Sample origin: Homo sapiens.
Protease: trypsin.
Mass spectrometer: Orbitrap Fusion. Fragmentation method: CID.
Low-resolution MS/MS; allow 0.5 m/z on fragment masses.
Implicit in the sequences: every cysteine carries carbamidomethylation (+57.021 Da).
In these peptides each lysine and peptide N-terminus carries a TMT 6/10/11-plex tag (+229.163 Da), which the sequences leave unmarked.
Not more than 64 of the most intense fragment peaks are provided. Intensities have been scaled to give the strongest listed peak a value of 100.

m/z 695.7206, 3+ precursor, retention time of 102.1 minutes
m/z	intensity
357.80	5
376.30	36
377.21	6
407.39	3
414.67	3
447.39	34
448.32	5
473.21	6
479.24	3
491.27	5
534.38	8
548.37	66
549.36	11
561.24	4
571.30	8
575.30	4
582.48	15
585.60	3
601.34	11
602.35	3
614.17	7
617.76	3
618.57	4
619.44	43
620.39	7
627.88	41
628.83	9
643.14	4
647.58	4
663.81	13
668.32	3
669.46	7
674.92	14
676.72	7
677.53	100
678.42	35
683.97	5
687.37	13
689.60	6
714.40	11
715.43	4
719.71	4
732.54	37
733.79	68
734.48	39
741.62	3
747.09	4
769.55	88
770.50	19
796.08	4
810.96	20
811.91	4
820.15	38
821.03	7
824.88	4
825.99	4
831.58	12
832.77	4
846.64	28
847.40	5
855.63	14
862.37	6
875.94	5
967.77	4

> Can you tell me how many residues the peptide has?
The peptide has 14 residues.

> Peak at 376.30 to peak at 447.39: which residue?
The gap is 71.09, which matches alanine (A), residue mass 71.04.

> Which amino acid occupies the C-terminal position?
Lysine (K).

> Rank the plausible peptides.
{"EELHQDCLVLATAK": "99%"}

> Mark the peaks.
- y1, 376.30
- y1 isotope, 377.21
- y2, 447.39
- y2 isotope, 448.32
- y3, 548.37
- y3 isotope, 549.36
- b7 2+, 571.30
- b3, 601.34
- y4, 619.44
- y4 isotope, 620.39
- b8 2+, 627.88
- b9 2+, 677.53
- y5, 732.54
- b10 2+, 733.79
- b11 2+, 769.55
- b12-H2O 2+, 810.96
- b12 2+, 820.15
- y6, 831.58
- y6 isotope, 832.77
- b13-H2O 2+, 846.64
- b13 2+, 855.63

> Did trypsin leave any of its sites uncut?
No.

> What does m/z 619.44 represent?
You are looking at y4 at m/z 619.44, which corresponds to the last 4 residues (ATAK), charge 1+.

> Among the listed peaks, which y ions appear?
y1, y2, y3, y4, y5 and y6.

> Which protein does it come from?
Gem-associated protein 5 (GEMIN5, Q8TEQ6), residues 861 to 874.